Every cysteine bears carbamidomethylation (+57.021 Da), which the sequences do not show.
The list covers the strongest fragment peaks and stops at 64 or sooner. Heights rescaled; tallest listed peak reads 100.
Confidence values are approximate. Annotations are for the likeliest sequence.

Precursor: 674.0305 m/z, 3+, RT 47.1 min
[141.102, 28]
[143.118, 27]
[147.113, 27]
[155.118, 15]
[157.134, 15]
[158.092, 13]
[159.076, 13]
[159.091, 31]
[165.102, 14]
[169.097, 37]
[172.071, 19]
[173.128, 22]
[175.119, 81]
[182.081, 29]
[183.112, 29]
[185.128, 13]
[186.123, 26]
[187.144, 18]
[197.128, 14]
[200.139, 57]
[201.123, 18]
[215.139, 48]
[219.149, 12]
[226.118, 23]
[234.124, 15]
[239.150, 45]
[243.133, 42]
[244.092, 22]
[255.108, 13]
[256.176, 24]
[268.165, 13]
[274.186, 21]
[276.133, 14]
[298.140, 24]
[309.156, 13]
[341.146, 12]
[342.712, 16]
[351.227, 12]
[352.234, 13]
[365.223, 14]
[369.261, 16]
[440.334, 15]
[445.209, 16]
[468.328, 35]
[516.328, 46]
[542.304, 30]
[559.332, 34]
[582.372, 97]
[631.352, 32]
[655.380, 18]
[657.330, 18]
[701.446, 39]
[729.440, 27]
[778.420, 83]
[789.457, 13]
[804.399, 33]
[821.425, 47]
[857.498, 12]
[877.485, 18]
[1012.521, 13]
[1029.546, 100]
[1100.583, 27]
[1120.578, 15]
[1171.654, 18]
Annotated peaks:
y1-17	158.09
y1	175.12
b2-17	239.15
internal GDA	244.09
b2	256.18
y2	274.19
internal FQ	276.13
b3-17	352.23
b6^2+	365.22
b3	369.26
a4	440.33
b4	468.33
y4-17	542.30
y4	559.33
b5	582.37
y5-17	657.33
a6	701.45
b6	729.44
y6-17	804.40
y6	821.43
b7	857.50
b9-17	1012.52
b9	1029.55
b10	1100.58
Match: VRIVNFQGDAVFDNK[Carbamyl]VR (85%); else anything else (15%)
Modifications: carbamylation on K15; Molecular formula: C89H142N28O26; Cleavages seen: 12 of 16

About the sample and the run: The enzyme used for digestion was trypsin. The fragments were produced by HCD.